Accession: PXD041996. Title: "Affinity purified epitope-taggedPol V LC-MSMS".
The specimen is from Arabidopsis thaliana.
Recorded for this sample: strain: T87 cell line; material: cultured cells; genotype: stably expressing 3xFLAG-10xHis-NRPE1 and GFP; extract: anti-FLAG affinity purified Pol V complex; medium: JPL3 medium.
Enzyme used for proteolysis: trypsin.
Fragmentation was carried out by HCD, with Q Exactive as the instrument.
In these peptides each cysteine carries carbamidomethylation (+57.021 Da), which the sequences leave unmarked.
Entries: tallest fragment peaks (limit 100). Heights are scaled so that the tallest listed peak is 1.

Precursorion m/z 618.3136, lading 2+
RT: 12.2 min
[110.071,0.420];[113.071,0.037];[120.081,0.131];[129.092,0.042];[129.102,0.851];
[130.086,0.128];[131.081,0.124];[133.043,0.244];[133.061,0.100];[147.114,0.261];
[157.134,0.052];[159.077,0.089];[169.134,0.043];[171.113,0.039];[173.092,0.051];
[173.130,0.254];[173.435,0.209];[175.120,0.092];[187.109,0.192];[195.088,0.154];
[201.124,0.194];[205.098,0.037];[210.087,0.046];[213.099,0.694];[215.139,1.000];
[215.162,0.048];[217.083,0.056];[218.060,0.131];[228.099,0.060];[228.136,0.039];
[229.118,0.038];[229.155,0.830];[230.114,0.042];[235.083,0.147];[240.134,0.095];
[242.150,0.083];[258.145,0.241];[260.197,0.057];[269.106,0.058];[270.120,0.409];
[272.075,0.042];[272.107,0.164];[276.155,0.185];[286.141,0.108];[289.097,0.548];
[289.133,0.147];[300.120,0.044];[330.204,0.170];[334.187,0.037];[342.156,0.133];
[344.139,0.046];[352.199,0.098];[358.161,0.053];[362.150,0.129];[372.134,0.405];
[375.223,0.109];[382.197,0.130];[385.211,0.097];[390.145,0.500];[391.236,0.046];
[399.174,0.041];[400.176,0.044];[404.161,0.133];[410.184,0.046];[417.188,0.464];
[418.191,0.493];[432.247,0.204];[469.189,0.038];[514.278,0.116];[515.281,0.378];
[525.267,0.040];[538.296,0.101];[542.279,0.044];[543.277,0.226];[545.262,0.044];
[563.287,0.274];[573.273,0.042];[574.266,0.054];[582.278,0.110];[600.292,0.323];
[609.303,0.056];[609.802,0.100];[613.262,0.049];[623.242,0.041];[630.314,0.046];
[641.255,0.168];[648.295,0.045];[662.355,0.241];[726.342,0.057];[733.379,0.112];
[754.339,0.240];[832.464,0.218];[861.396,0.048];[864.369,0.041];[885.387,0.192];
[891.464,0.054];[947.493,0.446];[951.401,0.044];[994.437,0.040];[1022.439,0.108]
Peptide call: CKDGIVMGVEK (near certain, 99%)
Modified residues: only the fixed ones | Formula: C51H90N14O17S2 | Theoretical neutral mass: 1234.6050 Da | Error: +6.2 ppm | Intensity explained: 27% | Species: Arabidopsis thaliana | Observed mass: 1234.613 Da | Residues the ladder does not order: G4-I5
Fragment assignments:
y1-H2O: 129.102
y9: 947.493
y5: 563.287
y1: 147.114
a1: 133.043
y6: 662.355
y2-H2O: 258.145
y8: 832.464
y4: 432.247
y2: 276.155
b2-NH3: 272.107
b2: 289.133
b3: 404.161
y1-NH3: 130.086
y3: 375.223
internal-DGI: 286.141
y10 2+: 538.296
precursor-NH3 2+: 609.802
internal-DGIV: 385.211
precursor-H2O 2+: 609.303
b5: 574.266
b8: 861.396
b10 2+: 545.262